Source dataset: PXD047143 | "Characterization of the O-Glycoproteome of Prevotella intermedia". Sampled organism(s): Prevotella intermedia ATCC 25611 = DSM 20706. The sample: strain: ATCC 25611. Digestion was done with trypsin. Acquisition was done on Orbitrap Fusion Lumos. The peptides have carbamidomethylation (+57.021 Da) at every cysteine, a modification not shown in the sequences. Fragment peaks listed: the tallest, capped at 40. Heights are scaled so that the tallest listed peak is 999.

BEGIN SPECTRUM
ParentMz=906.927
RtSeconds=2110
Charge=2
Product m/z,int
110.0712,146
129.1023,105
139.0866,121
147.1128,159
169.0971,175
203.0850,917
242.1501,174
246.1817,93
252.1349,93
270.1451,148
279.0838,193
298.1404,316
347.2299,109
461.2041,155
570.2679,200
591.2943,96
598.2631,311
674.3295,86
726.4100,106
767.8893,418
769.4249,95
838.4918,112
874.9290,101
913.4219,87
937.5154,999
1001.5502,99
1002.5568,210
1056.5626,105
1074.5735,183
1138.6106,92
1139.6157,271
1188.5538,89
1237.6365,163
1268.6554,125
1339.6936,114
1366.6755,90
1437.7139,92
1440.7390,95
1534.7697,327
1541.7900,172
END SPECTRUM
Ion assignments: 110.0712 -> imm(H) | 129.1023 -> y1-H2O | 147.1128 -> y1 | 169.0971 -> int. PA | 246.1817 -> y2 | 279.0838 -> b2 | 298.1404 -> int. PAE | 347.2299 -> y3 | 461.2041 -> int. PAEY | 591.2943 -> int. PAFFQ | 598.2631 -> int. PAEYH | 767.8893 -> y13++ | 769.4249 -> y6 | 874.9290 -> p-CH4SO++ | 937.5154 -> y8 | 1056.5626 -> y9-H2O | 1074.5735 -> y9 | 1237.6365 -> y10 | 1366.6755 -> y11 | 1437.7139 -> y12 | 1534.7697 -> y13
Peptide candidates:
1. M(+15.99)MPAEYHPAFFQTVK 50%
2. MM(+15.99)PAEYHPAFFQTVK 50%
Same sequence; the site is what is uncertain.
Measured neutral mass: 1811.839 Da